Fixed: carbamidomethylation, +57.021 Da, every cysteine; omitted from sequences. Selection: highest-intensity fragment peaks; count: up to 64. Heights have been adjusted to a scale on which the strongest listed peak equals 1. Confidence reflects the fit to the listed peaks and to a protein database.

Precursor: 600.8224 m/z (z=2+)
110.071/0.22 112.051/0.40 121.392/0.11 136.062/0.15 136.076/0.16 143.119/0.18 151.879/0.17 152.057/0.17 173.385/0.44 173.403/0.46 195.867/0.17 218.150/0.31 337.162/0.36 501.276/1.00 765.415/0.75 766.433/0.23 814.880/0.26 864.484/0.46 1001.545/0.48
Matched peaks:
- H immonium, 110.071
- y2, 218.150
- b3, 337.162
- y9^2, 501.276
- y7, 765.415
- y8, 864.484
- y9, 1001.545
Leading candidate: AQHVFDTALAK
P(correct): 90%
PTMs: none | Elemental formula: C54H85N15O16 | Monoisotopic mass: 1199.6299 Da | Precursor mass error: +0.3 ppm | Backbone bonds with an ion: 4 of 10 | Protein match: Isocitrate dehydrogenase [NADP] (icd2, A0A0D8FUQ2) | Location: 37-47 | Precursor neutral mass: 1199.630 Da | Termini: one end was not made by the enzyme

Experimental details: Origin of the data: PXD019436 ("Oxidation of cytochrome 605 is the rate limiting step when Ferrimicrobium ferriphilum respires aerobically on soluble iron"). Biological source: Ferrimicrobium acidiphilum DSM 19497. Recorded for this sample: run type: fraction series; strain: DSM 19497; material: cells; fraction: basic reverse phase fraction 08. Protease: trypsin. Fragmentation by HCD; spectra measured on Orbitrap Fusion.